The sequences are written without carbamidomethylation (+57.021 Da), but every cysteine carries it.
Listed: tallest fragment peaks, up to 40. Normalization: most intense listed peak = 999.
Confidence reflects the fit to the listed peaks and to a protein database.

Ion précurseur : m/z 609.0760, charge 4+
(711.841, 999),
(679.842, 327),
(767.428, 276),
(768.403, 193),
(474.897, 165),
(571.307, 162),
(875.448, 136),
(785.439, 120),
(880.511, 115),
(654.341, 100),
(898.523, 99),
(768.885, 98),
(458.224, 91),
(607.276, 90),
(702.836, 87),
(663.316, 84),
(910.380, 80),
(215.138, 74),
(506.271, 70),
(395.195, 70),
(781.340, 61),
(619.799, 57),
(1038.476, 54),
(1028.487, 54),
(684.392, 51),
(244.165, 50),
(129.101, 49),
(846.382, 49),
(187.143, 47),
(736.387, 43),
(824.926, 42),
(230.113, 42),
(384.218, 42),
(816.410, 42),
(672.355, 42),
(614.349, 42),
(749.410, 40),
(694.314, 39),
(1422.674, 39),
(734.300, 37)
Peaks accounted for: 395.195 = y3+, 607.276 = y5+, 781.340 = y7+, 910.380 = y8+, 1038.476 = y9+, 619.799 = y11++, 663.316 = y12++, 1422.674 = y13+, 711.841 = y13++, 474.897 = y13+++, 824.926 = y15++, 875.448 = y16++, 458.224 = b4+, 571.307 = b5+, 684.392 = b6+, 785.439 = b7+, 898.523 = b8+, 129.101 = y1-H2O+, 846.382 = y8-CH4SO+, 679.842 = y13-CH4SO++, 702.836 = y13-H2O++, 816.410 = y15-NH3++, 767.428 = b7-H2O+, 880.511 = b8-H2O+, 187.143 = internal-IT-CO, 215.138 = internal-IT, 230.113 = internal-TQ
Putative IDs:
1) LDTQLITLLPSSLKESSPDTM(ox)K (firm)
Mods: oxidation on M21 | Chemical formula: C105H181N25O38S | Calculated mass: 2432.2720 Da | Mass error: +1.2 ppm | Intensity explained: 80% | Bonds covered: 13 of 21 | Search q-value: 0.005 | Source protein: Transcription regulatory protein SNF12 (SNF12, P53628) | Taxon: Saccharomyces cerevisiae

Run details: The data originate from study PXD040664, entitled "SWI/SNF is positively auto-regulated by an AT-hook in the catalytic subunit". Sample source (organism): Saccharomyces cerevisiae. Recorded for this sample: material: purified SWI/SNF complex bound to nucleosomes; treatment: BS3 crosslinking; dose: 115 uM BS3; time: 2 h crosslinking. The proteins had been digested by trypsin. Setup: LTQ Orbitrap Elite, HCD.